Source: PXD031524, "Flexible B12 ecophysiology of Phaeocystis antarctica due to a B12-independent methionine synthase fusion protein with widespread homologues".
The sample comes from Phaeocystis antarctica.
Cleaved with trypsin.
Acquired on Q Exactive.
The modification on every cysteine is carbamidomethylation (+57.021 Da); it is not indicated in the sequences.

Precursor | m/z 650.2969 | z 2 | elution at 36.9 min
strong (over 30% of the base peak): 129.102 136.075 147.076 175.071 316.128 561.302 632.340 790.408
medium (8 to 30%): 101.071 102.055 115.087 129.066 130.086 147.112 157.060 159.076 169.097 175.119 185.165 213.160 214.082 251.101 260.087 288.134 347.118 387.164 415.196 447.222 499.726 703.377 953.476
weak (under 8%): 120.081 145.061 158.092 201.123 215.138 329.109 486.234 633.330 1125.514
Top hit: SSGDYSAAPW(+31.99)VK
Confidence: probable
Not ruled out: -
Bond coverage: 7 of 11
Source protein: VCBS repeat-containing protein (PANT1444_LOCUS15376, A0A7S0EZN5)
Residues: 173-184
Order taken from the database: G3-D4, P9-V11
Annotated peaks:
mz,ion
129.102,y1-H2O+
130.086,y1-NH3+
136.075,immonium Y
145.061,int SG
147.076,a2+
147.112,y1+
157.060,b2-H2O+
159.076,int SA
169.097,int AP
175.071,b2+
214.082,b3-H2O+
251.101,int YS
260.087,int SGD
288.134,int PW(+31.99)-CO
316.128,int PW(+31.99)
329.109,b4-H2O+
347.118,b4+
387.164,int APW(+31.99)
415.196,int PW(+31.99)V
447.222,y3-NH3+
486.234,int APW(+31.99)V
561.302,y4+
632.340,y5+
703.377,y6+
790.408,y7+
953.476,y8+
1125.514,y10+